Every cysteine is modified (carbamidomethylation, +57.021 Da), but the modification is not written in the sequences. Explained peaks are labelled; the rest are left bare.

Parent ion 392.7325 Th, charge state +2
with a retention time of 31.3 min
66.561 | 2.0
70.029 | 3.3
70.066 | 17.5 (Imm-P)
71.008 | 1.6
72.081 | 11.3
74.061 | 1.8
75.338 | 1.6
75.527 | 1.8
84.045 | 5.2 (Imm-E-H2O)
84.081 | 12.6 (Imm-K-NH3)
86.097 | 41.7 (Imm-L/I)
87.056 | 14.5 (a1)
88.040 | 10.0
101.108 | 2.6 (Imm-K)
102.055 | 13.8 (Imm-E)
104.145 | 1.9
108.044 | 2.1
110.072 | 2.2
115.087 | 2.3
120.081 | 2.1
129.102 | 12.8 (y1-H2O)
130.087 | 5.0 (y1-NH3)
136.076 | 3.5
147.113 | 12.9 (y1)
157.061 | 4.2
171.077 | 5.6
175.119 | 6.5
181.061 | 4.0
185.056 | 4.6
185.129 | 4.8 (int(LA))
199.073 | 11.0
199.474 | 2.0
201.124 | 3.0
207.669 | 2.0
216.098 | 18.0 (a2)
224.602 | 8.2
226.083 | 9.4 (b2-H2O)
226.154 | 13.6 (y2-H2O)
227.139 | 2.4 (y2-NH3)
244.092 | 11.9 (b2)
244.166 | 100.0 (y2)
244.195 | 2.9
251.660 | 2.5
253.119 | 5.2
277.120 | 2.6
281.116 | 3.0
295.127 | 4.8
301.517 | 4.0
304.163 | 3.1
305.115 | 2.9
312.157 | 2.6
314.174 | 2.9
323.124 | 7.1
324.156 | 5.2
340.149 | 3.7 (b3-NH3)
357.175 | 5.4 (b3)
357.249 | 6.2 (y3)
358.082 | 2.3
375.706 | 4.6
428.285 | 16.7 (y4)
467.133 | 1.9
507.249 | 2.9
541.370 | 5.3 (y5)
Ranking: {"NELAIPK": 0.99}
Error: +1.8 ppm
Share of listed intensity explained: 68%
Backbone bonds with an ion: 5 of 6
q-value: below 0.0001
Measured neutral mass: 783.450 Da
Order not shown by the fragments: N1-E2

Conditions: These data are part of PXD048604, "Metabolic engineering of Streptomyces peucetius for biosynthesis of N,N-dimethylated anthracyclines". This one is from Streptomyces peucetius subsp. caesius. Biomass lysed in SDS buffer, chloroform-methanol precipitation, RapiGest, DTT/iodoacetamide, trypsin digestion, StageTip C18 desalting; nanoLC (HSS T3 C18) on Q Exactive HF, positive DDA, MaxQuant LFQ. Proteolysis: trypsin. Instrument = Q Exactive HF; fragmentation = HCD.